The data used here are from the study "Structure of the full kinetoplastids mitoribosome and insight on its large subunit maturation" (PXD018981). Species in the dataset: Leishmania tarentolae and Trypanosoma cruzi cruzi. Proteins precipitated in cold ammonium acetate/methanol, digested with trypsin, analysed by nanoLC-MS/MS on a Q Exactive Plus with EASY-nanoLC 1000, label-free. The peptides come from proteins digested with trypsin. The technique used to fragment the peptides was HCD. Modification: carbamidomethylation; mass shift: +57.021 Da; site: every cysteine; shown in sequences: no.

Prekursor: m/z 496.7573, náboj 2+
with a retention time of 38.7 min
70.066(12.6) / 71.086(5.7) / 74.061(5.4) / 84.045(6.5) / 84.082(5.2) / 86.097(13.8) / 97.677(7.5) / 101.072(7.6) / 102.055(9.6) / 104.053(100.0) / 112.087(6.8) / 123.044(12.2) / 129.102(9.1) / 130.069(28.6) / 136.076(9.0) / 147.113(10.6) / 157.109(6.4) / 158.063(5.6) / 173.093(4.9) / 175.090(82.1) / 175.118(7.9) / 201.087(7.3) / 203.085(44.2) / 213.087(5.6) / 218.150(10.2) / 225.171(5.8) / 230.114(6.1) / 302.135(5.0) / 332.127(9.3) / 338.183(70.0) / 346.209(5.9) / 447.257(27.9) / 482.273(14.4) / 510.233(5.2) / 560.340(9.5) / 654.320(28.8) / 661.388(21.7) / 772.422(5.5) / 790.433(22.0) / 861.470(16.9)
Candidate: MAETITQAK
Probability correct: 0.99
Modified residues: none; Calculated monoisotopic mass: 991.5008 Da; Matched intensity: 66%; Bonds covered: 8 of 8; Protein match: Uncharacterized protein (LtaPh_3215351, A0A640KQ23); Taxon: Leishmania tarentolae; Measured neutral mass: 991.500 Da
Annotation:
74.061	Imm-T
84.045	Imm-E-H2O
84.082	Imm-K-NH3
86.097	Imm-L/I
101.072	Imm-Q
102.055	Imm-E
104.053	Imm-M
129.102	y1-H2O
147.113	y1
173.093	AE-CO internal
175.090	a2
201.087	AE internal
203.085	b2
218.150	y2
230.114	TQ internal
302.135	AET internal
332.127	b3
346.209	y3
447.257	y4
560.340	y5
661.388	y6
772.422	y7-H2O
790.433	y7
861.470	y8